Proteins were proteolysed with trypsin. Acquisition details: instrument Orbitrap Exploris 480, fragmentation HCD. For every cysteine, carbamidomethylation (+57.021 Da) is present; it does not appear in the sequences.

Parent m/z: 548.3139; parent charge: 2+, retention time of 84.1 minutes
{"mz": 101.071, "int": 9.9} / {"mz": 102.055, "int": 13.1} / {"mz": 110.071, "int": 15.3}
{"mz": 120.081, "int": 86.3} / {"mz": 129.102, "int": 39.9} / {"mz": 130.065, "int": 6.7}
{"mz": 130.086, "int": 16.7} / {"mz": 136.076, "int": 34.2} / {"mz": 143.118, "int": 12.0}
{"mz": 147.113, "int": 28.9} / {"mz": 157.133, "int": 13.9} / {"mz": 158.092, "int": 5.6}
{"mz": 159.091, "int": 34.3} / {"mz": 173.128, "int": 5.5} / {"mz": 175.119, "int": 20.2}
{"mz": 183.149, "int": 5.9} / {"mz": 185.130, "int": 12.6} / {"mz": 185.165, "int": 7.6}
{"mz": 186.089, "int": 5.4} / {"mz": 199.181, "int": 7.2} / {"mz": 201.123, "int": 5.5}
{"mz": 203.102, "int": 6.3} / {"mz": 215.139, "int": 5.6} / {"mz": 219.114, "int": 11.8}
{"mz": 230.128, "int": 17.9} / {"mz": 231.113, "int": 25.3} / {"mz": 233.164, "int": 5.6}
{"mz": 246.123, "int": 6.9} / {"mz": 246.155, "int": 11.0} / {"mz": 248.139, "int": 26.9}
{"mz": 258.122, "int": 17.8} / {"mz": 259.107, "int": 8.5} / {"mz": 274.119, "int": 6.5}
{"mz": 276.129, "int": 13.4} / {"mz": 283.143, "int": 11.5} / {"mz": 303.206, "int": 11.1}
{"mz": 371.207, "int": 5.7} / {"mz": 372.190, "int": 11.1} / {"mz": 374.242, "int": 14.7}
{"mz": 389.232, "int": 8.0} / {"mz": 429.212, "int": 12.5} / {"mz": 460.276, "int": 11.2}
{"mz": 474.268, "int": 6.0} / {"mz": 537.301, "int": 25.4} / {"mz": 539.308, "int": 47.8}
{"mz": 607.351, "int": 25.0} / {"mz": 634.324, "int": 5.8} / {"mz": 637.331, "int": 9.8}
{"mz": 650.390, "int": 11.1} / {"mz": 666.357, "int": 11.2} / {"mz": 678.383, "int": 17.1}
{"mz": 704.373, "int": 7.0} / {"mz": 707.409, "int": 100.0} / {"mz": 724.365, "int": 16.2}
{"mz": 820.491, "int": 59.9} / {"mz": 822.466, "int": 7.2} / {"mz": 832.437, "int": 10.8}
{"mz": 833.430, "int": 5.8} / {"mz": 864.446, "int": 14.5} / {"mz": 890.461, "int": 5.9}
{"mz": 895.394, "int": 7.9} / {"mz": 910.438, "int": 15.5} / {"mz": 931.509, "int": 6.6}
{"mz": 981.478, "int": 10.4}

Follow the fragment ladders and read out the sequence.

Precursor: m/z 548.3139; charge: 2+; neutral mass: 1094.613 Da.

y series from the C-terminal end, starting value H2O + H+ (19.018):
y1 147.113: +128.095 = K
y? 303.206: +156.093 = a gap that fits R, or G + V (order open)
y? 374.242: +71.036 = A
y? 537.301: +163.059 = Y
y? 650.390: +113.089 = L/I
y? 707.409: +57.019 = G
y? 820.491: +113.082 = L/I
Whole peptide (MH+) minus the last y ion: 275.13 = a gap that fits F + Q, or K + M(+15.99) (order open)

Sequence with mass gaps: (275.13 Da)LGLYA(156.093 Da)K. Read L as L or I.

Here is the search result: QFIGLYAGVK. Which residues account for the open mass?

The gap of 275.13 is QF, calculated 275.127.
The gap of 156.093 is GV, calculated 156.090.
Total: 1094.612 Da calculated, 1094.613 Da from the precursor.

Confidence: very high
Peaks accounted for: 101.071 = a1, 120.081 = immonium F, 129.102 = y1-18, 130.086 = y1-17, 136.076 = immonium Y, 147.113 = y1, 248.139 = a2, 258.122 = b2-18, 259.107 = b2-17, 276.129 = b2, 303.206 = y3, 371.207 = b3-18, 372.190 = b3-17, 374.242 = y4, 429.212 = b4-17, 537.301 = y5, 539.308 = p-18(2+), 650.390 = y6, 704.373 = b6-18, 707.409 = y7, 820.491 = y8, 832.437 = b8-18, 833.430 = b8-17, 931.509 = b9-18
Likely interfering peptide: IAWSYIDAR, 2+, precursor 547.78. Ions: 175.119 = y1, 185.130 = b2, 246.155 = y2, 474.268 = y4, 637.331 = y5, 724.365 = y6, 910.438 = y7, 981.478 = y8